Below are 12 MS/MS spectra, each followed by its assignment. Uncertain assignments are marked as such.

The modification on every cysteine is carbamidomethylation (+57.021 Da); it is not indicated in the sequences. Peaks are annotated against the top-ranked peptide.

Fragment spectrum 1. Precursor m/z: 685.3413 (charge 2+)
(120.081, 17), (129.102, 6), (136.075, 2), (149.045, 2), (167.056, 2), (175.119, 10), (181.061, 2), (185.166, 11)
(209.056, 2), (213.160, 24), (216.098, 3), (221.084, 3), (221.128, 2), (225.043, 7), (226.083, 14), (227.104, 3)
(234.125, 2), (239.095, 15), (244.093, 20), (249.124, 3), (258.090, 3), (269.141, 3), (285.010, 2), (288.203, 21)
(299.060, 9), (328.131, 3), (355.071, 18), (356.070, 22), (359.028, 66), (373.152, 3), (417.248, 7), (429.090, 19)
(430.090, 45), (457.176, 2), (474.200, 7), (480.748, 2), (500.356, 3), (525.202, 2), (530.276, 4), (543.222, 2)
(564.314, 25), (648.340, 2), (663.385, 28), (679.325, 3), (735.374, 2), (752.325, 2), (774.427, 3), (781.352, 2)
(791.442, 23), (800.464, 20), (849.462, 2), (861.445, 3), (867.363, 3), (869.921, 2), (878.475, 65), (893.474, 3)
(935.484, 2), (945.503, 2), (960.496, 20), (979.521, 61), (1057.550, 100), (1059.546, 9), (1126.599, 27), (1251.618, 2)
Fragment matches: y7 at 878.475 | y8 at 979.521 | y5 at 663.385 | y9 at 1126.599 | y4 at 564.314 | y6 at 791.442 | y2 at 288.203 | b2 at 244.093 | immonium F at 120.081 | b2-H2O at 226.083 | y1 at 175.119 | y3 at 417.248 | b4-H2O at 474.200 | a2 at 216.098 | b3-H2O at 373.152 | y7-NH3 at 861.445 | int FT at 249.124 | int FT-CO at 221.128
Peptide: ENFTSQVFEIR (confident, 99%)
Modifications: none
Formula: C61H92N16O20
From protein: Uncharacterized protein LOC113505866 isoform X1 (LOC113505866, A0A7E5WWH8)
Stretches of unproven order: E1-N2

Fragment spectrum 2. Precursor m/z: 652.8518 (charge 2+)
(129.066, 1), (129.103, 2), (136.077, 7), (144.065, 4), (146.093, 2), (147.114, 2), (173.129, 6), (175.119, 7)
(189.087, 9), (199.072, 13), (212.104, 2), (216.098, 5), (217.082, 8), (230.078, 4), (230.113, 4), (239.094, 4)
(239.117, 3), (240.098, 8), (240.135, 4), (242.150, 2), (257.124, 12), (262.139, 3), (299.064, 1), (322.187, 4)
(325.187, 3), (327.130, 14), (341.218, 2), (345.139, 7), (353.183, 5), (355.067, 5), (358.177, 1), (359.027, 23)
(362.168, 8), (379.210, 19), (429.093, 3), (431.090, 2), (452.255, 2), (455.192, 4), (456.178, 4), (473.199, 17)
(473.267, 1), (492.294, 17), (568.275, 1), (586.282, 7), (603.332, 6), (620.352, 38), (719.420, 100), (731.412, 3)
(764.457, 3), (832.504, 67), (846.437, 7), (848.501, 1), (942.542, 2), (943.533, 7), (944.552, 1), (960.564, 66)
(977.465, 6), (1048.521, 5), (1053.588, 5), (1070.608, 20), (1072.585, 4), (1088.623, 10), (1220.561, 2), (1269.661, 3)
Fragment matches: y6 at 719.420 | y7 at 832.504 | y8 at 960.564 | y5 at 620.352 | y3 at 379.210 | y4 at 492.294 | b4 at 473.199 | b3-H2O at 327.130 | b2-H2O at 199.072 | int QQ at 257.124 | y9 at 1088.623 | a2 at 189.087 | b2 at 217.082 | y1 at 175.119 | y8-NH3 at 943.533 | b5 at 586.282 | b3 at 345.139 | y2 at 322.187 | b4-H2O at 455.192 | b4-NH3 at 456.178 | int TQ at 230.113 | int TQ-H2O at 212.104 | int QIV at 341.218 | int QI at 242.150 | b5-H2O at 568.275
Peptide: DTQQIVQLGFR (confident, 99%)
Modifications: none
Formula: C57H93N17O18
Stretches of unproven order: D1-T2

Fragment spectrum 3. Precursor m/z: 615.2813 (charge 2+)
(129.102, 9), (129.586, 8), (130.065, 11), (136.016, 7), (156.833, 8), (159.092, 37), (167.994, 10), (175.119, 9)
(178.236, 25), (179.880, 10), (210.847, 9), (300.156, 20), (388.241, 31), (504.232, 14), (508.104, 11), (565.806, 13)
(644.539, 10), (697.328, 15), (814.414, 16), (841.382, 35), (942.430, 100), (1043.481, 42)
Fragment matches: y10 at 942.430 | y11 at 1043.481 | immonium W at 159.092 | y9 at 841.382 | y7 at 697.328 | y1 at 175.119
Peptide: WTTGSGAGSSYR (fairly confident, 90%)
Modifications: none
Formula: C52H76N16O19
Stretches of unproven order: G4-S5, G6-Y11

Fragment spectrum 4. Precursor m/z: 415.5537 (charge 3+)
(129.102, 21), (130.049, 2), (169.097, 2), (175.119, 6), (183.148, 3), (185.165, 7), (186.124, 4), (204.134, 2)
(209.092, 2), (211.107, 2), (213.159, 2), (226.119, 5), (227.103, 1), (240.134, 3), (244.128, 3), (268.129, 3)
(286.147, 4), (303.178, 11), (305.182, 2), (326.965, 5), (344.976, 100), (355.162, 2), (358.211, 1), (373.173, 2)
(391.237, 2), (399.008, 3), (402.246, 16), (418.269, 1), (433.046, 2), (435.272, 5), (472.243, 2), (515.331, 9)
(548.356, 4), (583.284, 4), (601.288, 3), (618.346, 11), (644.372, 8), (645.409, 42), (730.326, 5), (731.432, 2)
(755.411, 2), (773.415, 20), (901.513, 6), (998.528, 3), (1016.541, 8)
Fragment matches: y6 at 773.415 | y3 at 402.246 | y2 at 303.178 | y4 at 515.331 | y5 at 644.372 | y8 at 1016.541 | y1 at 175.119 | y7 at 901.513 | b6 at 730.326 | y8-H2O at 998.528 | b5 at 601.288 | y6-H2O at 755.411 | b2-H2O at 211.107 | b4 at 472.243 | b1 at 130.049 | int DKE at 373.173 | int DKE-H2O at 355.162
Peptide: (ac)-SVDKEELVQR (confident, 99%)
Modifications: acetylation on the N-terminus
Formula: C52H89N15O20
Stretches of unproven order: none

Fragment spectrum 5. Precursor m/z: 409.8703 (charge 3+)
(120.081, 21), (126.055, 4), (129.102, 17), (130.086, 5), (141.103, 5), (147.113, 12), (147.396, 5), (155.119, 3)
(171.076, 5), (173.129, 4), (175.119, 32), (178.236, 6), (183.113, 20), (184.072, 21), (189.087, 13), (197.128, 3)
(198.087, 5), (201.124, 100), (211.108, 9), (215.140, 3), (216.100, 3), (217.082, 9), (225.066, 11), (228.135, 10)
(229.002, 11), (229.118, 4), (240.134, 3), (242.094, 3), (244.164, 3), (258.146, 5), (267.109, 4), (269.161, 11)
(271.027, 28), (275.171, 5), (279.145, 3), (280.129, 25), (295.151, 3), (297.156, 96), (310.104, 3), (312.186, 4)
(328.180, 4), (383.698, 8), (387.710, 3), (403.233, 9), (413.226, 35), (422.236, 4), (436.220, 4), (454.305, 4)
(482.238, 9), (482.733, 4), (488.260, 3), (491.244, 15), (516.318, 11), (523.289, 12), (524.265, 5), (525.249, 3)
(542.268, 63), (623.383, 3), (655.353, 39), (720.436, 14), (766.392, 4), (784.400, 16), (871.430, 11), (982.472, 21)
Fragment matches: a2 at 201.124 | y4 at 542.268 | y5 at 655.353 | y3 at 413.226 | y1 at 175.119 | y6 at 784.400 | y8-H2O^2+ at 491.244 | int SE-CO at 189.087 | y7 at 871.430 | b2-H2O at 211.108 | int SE at 217.082 | y6-H2O^2+ at 383.698 | int QS-H2O at 198.087 | b2 at 229.118 | y7^2+ at 436.220 | y6-H2O at 766.392 | y5^2+ at 328.180 | int QS at 216.100 | y2-NH3 at 295.151
Peptide: DLQSEIETHR (confident, 99%)
Modifications: none
Formula: C50H82N16O20
Stretches of unproven order: D1-L2, T8-H9

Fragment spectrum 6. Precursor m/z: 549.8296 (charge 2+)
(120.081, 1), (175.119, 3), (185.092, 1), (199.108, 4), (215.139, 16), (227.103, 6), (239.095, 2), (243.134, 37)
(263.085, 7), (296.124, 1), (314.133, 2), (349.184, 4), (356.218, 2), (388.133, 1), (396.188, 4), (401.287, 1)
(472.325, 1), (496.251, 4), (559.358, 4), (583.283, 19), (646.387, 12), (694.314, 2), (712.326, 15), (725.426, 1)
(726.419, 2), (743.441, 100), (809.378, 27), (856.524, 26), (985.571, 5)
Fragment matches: y7 at 743.441 | b2 at 243.134 | y8 at 856.524 | a2 at 215.139 | y6 at 646.387 | y9 at 985.571 | y5 at 559.358 | y1 at 175.119 | b3 at 356.218 | y7-NH3 at 726.419 | y4 at 472.325 | y7-H2O at 725.426 | y3 at 401.287 | int PS at 185.092
Peptide: LELPSSALIR (tentative, 50%); LELPSSALLR (tentative, 50%)
Mass alone cannot separate the I and L versions.

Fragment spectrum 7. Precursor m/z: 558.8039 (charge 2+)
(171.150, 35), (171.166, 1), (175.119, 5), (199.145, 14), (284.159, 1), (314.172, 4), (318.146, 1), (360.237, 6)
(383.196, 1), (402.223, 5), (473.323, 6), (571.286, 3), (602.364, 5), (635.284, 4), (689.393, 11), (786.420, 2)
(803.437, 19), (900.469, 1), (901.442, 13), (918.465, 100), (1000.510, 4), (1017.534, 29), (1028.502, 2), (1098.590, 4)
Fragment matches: y8 at 918.465 | a2 at 171.150 | y9 at 1017.534 | y7 at 803.437 | b2 at 199.145 | y8-NH3 at 901.442 | y6 at 689.393 | y4 at 473.323 | y3 at 360.237 | y1 at 175.119 | y5 at 602.364 | y7^2+ at 402.223 | b3 at 314.172 | y9-NH3 at 1000.510 | y7-NH3 at 786.420
Peptide: VVDNSEIGKR (confident, 99%)
Modifications: none
Formula: C46H81N15O17
Stretches of unproven order: G8-K9

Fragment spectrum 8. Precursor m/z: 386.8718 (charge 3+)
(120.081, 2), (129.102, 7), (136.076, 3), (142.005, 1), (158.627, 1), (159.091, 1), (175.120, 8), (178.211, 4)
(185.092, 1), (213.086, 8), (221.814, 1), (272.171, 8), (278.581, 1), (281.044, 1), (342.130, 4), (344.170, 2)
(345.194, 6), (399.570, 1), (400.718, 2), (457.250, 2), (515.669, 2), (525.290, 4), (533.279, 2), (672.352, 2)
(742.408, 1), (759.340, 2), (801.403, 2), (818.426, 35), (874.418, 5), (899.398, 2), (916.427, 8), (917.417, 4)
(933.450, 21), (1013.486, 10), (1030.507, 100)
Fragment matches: y8 at 1030.507 | y6 at 818.426 | y7 at 933.450 | y8-NH3 at 1013.486 | y1 at 175.120 | y2 at 272.171 | int PD at 213.086 | y7-NH3 at 916.427 | y5^2+ at 345.194 | int PDE at 342.130 | y4-NH3 at 525.290 | y5-NH3 at 672.352 | y6-NH3 at 801.403 | y8^3+ at 344.170 | immonium F at 120.081 | int PDEFNR at 759.340 | int PD-CO at 185.092
Peptide: KPDEFNRPR (confident, 99%)
Modifications: none
Formula: C50H79N17O15
Stretches of unproven order: F5-R7

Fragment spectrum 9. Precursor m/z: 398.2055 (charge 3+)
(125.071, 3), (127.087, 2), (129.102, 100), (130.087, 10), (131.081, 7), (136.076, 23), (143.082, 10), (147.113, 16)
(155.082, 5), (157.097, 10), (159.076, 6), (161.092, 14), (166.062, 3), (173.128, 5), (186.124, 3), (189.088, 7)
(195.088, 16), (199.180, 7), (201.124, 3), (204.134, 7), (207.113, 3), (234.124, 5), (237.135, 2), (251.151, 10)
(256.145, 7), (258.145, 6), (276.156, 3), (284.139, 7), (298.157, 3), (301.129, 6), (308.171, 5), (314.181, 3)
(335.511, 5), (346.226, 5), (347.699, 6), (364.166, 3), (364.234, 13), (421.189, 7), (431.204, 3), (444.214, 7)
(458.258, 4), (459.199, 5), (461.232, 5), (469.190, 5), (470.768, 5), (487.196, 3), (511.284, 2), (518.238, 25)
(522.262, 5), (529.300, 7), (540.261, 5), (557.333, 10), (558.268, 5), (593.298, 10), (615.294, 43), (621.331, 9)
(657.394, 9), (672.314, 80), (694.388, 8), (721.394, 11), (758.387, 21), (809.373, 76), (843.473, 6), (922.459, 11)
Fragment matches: y1-H2O at 129.102 | immonium Y at 136.076 | y6 at 758.387 | y1 at 147.113 | y1-NH3 at 130.087 | y5-CH4SO at 557.333 | y5 at 621.331 | y6-CH4SO at 694.388 | y2-H2O at 258.145 | a2 at 173.128 | y4 at 522.262 | y9^2+ at 540.261 | y7^2+ at 461.232 | y4-CH4SO at 458.258 | y2 at 276.156 | b2 at 201.124
Peptide: LSAYHVM(ox)VEK (fairly confident, 90%)
Modifications: oxidation on M7
Formula: C53H85N13O16S
Stretches of unproven order: M7-V8

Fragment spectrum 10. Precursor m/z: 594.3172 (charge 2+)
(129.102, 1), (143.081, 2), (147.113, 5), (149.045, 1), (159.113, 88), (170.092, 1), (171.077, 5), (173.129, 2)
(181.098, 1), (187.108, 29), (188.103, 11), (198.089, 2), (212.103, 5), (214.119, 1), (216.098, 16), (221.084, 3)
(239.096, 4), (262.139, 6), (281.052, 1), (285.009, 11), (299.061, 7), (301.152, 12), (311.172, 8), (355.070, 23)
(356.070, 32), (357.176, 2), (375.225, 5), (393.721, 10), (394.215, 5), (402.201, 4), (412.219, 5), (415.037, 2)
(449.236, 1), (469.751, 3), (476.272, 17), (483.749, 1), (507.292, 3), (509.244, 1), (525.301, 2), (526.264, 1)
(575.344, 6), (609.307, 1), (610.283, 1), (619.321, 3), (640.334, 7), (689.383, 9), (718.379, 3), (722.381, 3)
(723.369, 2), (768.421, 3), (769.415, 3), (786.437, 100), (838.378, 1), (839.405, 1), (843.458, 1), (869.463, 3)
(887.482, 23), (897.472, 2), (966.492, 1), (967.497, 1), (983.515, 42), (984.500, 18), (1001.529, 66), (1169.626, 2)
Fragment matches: y7 at 786.437 | a2 at 159.113 | y9 at 1001.529 | y9-H2O at 983.515 | b2 at 187.108 | y8 at 887.482 | y9-NH3 at 984.500 | y4 at 476.272 | int NT at 216.098 | b3 at 301.152 | int NT-CO at 188.103 | y7^2+ at 393.721 | y6 at 689.383 | int PNV at 311.172 | int PNVTLD at 640.334 | y2 at 262.139 | y5 at 575.344 | int VNTP at 412.219 | int PN at 212.103 | y1 at 147.113 | y3 at 375.225 | b4 at 402.201 | y7-NH3 at 769.415 | y7-H2O at 768.421 | int PNVTL at 525.301 | int NT-H2O at 198.089 | int VN at 214.119 | y1-H2O at 129.102
Peptide: SVNTPNVTLDK (confident, 99%)
Modifications: none
Formula: C50H86N14O19
Stretches of unproven order: S1-V2

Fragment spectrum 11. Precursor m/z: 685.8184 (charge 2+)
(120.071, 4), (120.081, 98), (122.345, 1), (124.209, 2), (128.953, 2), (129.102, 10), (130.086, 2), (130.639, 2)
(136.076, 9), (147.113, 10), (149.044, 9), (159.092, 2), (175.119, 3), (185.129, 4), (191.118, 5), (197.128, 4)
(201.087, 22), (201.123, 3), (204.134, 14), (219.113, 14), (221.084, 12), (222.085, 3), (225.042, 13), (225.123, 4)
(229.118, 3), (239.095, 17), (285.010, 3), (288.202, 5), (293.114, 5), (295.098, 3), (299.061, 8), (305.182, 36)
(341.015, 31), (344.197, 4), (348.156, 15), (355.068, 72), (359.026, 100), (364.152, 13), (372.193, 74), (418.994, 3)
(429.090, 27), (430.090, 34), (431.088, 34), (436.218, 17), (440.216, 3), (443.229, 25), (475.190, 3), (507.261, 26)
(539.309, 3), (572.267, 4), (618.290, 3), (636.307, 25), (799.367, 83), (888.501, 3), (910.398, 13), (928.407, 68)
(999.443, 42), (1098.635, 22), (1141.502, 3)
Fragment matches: immonium F at 120.081 | y7 at 799.367 | b3 at 372.193 | y8 at 928.407 | y9 at 999.443 | y3 at 305.182 | y5 at 507.261 | y6 at 636.307 | b4 at 443.229 | int AE at 201.087 | y4 at 436.218 | int FAE at 348.156 | y2 at 204.134 | int FA at 219.113 | int AEY at 364.152 | y8-H2O at 910.398 | y1 at 147.113 | y1-H2O at 129.102 | immonium Y at 136.076 | int FA-CO at 191.118 | int EY at 293.114 | a2 at 197.128 | a3 at 344.197 | b5 at 572.267 | b2 at 225.123 | y6-H2O at 618.290 | y1-NH3 at 130.086
Peptide: (pyro)-QIFAEYEAMTGK (confident, 99%)
Modifications: cyclisation to pyroglutamate on the N-terminus
Formula: C62H91N13O20S
From protein: Annexin (LOC113499683, A0A7E5W5V9)
Stretches of unproven order: Q1-I2

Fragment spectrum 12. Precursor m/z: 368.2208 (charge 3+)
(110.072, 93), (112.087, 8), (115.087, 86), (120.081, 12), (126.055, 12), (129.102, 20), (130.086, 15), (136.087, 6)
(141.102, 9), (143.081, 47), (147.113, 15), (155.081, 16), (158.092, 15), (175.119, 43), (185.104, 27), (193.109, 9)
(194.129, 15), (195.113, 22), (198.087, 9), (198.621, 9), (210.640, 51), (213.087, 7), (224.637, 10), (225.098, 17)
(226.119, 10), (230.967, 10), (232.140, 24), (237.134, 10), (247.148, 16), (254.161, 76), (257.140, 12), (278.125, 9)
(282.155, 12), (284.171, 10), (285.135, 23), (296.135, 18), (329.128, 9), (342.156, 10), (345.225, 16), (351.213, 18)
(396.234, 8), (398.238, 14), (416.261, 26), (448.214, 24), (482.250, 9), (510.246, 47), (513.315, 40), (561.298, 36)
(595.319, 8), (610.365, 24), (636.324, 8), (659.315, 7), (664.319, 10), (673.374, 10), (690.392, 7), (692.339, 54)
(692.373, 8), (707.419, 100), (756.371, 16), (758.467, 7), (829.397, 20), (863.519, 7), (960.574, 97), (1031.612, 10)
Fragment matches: y7 at 707.419 | y9 at 960.574 | a2 at 115.087 | b2 at 143.081 | y1 at 175.119 | y5 at 513.315 | y4 at 416.261 | y6 at 610.365 | int PRP at 351.213 | y3 at 345.225 | b5^2+ at 247.148 | y1-NH3 at 158.092 | int PAG at 226.119 | y10 at 1031.612 | b4^2+ at 198.621 | b4 at 396.234 | immonium R-NH3 at 112.087 | y7-NH3 at 690.392 | y8 at 863.519
Peptide: AAPRPPPAGLR (confident, 99%)
Modifications: none
Formula: C49H83N17O12
From protein: Helicase domino (LOC118266794, A0A9R0F3K4)
Stretches of unproven order: G9-L10

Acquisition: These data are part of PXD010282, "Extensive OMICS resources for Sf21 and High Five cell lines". Organisms in this study: Spodoptera frugiperda and Trichoplusia ni. enzyme=trypsin. Where isotope peaks gave a fragment's charge, it was converted to its singly charged m/z.